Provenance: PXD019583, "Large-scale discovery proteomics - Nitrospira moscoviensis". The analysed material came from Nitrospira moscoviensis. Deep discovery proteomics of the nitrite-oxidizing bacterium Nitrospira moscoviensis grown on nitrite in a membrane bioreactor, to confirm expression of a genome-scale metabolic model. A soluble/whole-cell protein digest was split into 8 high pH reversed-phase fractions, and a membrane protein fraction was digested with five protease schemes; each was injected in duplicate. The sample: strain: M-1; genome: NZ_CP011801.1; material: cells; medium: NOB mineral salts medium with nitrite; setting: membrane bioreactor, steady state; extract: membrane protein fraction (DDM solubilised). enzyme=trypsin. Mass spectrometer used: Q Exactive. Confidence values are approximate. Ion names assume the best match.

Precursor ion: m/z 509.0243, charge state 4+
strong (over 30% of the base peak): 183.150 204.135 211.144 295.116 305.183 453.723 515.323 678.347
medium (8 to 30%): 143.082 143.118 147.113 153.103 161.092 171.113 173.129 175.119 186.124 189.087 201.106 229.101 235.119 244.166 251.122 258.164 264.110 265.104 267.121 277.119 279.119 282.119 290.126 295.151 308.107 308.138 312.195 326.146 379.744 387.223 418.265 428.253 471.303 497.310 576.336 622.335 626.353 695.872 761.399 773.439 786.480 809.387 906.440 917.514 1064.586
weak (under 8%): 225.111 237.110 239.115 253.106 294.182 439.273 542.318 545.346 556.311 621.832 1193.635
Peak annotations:
147.113  y1 +K
204.135  y2 +G
305.183  y3 +T
418.265  y4 +L
515.323  y5 +P
258.164  y5^2+
189.087  b2 +ST
326.146  b3 +H
556.311  b10^2+
621.832  b11^2+ +M
186.124  y2-H2O
497.310  y5-H2O
626.353  y6-H2O
308.138  b3-H2O
161.092  a2
294.182  internal PLT-H2O
312.195  internal PLT
576.336  internal PGKRH
622.335  b11^2+ M+1
Best candidate: STHPGKRHPIMFEPLTGK
Match probability: 99%
Close rivals: -
PTMs: none
Elemental formula: C91H145N27O24S
Monoisotopic mass: 2032.0676 Da
Mass error: +0.2 ppm
Share of listed intensity explained: 31%
Cleavages seen: 9 of 17
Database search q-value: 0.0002
Protein's organism: Nitrospira moscoviensis